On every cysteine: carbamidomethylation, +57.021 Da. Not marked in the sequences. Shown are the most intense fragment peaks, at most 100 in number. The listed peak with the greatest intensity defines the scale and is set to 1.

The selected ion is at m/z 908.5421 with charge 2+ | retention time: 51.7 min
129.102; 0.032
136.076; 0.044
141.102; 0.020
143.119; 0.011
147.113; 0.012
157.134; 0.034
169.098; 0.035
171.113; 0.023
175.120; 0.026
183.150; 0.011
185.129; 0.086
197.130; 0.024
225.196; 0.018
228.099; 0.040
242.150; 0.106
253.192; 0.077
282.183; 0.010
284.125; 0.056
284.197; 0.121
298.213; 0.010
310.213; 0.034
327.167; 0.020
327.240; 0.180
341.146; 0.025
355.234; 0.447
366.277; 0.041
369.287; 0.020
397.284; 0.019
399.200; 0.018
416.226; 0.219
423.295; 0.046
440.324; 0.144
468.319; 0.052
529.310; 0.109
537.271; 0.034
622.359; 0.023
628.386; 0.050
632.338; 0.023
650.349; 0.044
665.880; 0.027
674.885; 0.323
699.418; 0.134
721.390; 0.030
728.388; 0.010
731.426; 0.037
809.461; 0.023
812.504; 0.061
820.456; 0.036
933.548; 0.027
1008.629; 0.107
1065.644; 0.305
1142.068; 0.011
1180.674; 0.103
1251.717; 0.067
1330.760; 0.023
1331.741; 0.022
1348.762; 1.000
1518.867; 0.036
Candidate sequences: {"IALGLPADGPVIAVLPGSR": 0.99}
Mods: none
Elemental formula: C83H142N22O23
Theoretical neutral mass: 1815.0618 Da
Bond coverage: 13 of 18
Neutral mass: 1815.070 Da
Residues whose order the peaks leave open: I1-A2, P10-V11, A13-V14, P16-S18
Peak assignments:
1348.762	y(14)
355.234	b(4)
674.885	y(14)^2
1065.644	y(11)
416.226	y(4)
327.240	a(4)
440.324	a(5)
699.418	y(7)
284.197	internal LGL
529.310	y(5)
1008.629	y(10)
242.150	internal ALG
1180.674	y(12)
185.129	b(2)
1251.717	y(13)
812.504	y(8)
284.125	internal PAD
468.319	b(5)
731.426	y(15)^2
1518.867	y(16)
169.098	internal PA
157.134	a(2)
537.271	internal PADGPV
310.213	internal PVI
665.880	y(14)-H2O^2
175.120	y(1)
341.146	internal PADG
197.130	internal PV
171.113	internal LG
1330.760	y(14)-H2O
1331.741	y(14)-NH3
141.102	internal PA-CO
397.284	internal IAVL
399.200	y(4)-NH3
143.119	internal LG-CO
282.183	internal LPA
298.213	b(3)

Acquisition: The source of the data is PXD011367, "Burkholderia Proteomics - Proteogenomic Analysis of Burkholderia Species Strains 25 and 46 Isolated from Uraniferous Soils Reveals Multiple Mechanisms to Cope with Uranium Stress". Species sampled: Burkholderia sp. H5.7(2011). Peptides were produced with trypsin as the protease. Instrument of acquisition: Q Exactive.